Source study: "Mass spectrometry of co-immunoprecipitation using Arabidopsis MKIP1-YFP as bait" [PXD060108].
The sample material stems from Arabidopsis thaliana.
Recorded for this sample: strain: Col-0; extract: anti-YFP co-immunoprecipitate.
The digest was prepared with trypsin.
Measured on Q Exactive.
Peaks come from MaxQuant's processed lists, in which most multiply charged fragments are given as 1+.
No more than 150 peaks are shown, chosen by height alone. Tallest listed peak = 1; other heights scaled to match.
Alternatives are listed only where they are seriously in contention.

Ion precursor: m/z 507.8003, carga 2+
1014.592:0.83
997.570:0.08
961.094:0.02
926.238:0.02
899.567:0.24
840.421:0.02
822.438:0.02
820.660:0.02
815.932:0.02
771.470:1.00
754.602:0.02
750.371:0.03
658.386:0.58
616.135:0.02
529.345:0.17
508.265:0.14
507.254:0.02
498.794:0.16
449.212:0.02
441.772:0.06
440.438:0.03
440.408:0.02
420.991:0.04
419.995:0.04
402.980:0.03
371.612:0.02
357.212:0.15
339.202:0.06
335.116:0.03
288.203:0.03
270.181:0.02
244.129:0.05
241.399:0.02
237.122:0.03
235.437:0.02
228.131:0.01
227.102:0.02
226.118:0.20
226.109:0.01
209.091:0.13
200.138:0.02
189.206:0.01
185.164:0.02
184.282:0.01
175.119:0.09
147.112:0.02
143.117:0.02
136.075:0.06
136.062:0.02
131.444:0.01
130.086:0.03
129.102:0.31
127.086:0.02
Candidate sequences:
  DKLEQLLR	secure, 99%
Modified residues: none; Calculated mass: 1013.5869 Da; Measured neutral mass: 1013.586 Da
Peak identities: y1 175.119, y2 288.203, y4 529.345, y5 658.386, y6 771.470, y7 899.567, b2 244.129, b3 357.212, y7-NH3^2 441.772, b2-H2O 226.118, b2-NH3 227.102, b3-H2O 339.202, precursor-H2O^2 498.794, precursor 1014.592